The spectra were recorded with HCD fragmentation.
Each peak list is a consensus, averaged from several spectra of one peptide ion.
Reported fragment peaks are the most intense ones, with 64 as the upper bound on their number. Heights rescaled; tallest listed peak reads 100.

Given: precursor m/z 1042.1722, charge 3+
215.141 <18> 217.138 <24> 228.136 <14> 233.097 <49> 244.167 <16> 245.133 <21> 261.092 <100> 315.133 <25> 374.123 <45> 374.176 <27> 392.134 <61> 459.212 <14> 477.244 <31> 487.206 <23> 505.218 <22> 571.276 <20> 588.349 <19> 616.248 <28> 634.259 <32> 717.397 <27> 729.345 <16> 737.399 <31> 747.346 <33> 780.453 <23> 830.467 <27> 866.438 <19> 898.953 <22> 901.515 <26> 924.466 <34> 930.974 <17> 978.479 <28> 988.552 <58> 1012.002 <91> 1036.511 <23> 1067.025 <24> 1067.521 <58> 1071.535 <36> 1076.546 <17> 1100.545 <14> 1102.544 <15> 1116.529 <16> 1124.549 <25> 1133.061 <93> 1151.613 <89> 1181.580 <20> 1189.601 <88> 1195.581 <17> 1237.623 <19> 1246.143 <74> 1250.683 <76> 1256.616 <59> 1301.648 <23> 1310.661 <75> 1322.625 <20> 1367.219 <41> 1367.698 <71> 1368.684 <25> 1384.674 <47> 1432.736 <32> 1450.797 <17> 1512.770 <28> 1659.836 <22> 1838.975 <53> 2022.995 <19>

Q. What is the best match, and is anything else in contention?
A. EMMLELINQPEHFKQWFGEFISQSR - 99%

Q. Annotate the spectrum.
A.
y4	477.244
y6	737.399
y7	866.438
y10	1256.616
y11	1384.674
y12	1512.770
y13	1659.836
y14^2	898.953
y16	2022.995
y16^2	1012.002
y18^2	1133.061
y19^2	1189.601
y20^2	1246.143
y21^2	1310.661
b2	261.092
b3	392.134
b4	505.218
b5	634.259
b6	747.346
b9	1102.544
y17-H2O^2	1067.025
y17-NH3^2	1067.521
y18-NH3^2	1124.549
y20-NH3^2	1237.623
y21-H2O^2	1301.648
b3-H2O	374.123
b4-H2O	487.206
b5-H2O	616.248
b10-H2O	1181.580
a2	233.097
p-NH3^3	1036.511
internal ML-CO	217.138
internal IN	228.136
internal ML	245.133
internal MLE	374.176

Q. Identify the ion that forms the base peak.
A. The ion b2 gives the peak at m/z 261.092; it corresponds to the first 2 residues (EM), charge 1+.